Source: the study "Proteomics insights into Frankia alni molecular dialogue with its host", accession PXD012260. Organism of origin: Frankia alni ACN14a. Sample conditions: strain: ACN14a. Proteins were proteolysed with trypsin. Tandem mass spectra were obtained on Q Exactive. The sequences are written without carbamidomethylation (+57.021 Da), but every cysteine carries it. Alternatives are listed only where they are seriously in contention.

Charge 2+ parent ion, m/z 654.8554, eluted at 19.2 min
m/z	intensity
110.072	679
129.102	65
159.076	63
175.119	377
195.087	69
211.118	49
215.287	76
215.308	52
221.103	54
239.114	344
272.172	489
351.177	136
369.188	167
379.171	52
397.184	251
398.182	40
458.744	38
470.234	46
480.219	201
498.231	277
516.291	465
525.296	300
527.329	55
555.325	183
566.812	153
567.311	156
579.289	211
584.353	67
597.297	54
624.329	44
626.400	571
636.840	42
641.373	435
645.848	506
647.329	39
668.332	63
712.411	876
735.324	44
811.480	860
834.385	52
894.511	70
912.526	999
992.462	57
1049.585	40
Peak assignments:
  175.12 y1
  527.33 y5
  584.35 y6
  641.37 y7
  712.41 y8
  811.48 y9
  912.53 y10
  1049.59 y11
  525.30 y11²⁺
  159.08 b2
  397.18 b4
  498.23 b5
  597.30 b6
  668.33 b7
  894.51 y10-H2O
  516.29 y11-H2O²⁺
  566.81 y12-H2O²⁺
  567.31 y12-NH3²⁺
  379.17 b4-H2O
  480.22 b5-H2O
  579.29 b6-H2O
  369.19 a4
  470.23 a5
  645.85 prec-H2O²⁺
  211.12 internal-TH-CO
  221.10 internal-TH-H2O
  239.11 internal-TH
  110.07 Imm-H
ID: SATHTVAGGPAALR (confidence 99%)
PTMs: none; Elemental formula: C55H93N19O18; Explained intensity: 80%; Backbone bonds with an ion: 9 of 13; From protein: phosphate acyltransferase (FRAAL5805, Q0RDM9); Position in protein: 62-75; Observed mass: 1307.696 Da